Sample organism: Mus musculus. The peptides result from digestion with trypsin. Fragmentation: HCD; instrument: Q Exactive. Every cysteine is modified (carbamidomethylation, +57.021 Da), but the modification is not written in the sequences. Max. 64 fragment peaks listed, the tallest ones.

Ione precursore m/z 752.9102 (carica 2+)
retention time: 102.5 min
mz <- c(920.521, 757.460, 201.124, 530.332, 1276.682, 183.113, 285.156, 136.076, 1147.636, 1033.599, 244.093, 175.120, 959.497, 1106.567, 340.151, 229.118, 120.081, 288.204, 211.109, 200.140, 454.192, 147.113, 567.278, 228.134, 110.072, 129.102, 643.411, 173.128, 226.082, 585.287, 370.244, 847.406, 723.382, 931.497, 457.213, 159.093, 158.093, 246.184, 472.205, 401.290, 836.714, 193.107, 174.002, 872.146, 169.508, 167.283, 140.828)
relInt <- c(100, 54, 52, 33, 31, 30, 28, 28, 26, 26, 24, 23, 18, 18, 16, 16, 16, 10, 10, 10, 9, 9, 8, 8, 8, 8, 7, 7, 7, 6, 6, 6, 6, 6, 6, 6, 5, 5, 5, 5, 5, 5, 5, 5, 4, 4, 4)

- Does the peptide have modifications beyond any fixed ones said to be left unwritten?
  No modification to report.

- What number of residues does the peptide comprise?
  Residues: 12.

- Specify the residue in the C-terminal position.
  Arginine [R].

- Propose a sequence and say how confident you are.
  1. EVENLYNIEILR (confidence 99%)

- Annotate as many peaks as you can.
  y1	175.120
y2	288.204
y3	401.290
y4	530.332
y5	643.411
y6	757.460
y7	920.521
y8	1033.599
y9	1147.636
y10	1276.682
b2	229.118
b4	472.205
b5	585.287
y1-NH3	158.093
b2-H2O	211.109
b3-H2O	340.151
b4-H2O	454.192
b5-H2O	567.278
a2	201.124
internal NL-CO	200.140
internal EN-H2O	226.082
internal NL	228.134
internal EN	244.093
imm Y	136.076

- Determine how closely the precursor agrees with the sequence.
  The calculated m/z is 752.9039, so the error is +8.3 ppm.

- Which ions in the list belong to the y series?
  y1, y2, y3, y4, y5, y6, y7, y8, y9 and y10.

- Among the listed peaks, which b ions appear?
  b2, b4 and b5.

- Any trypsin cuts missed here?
  There are none.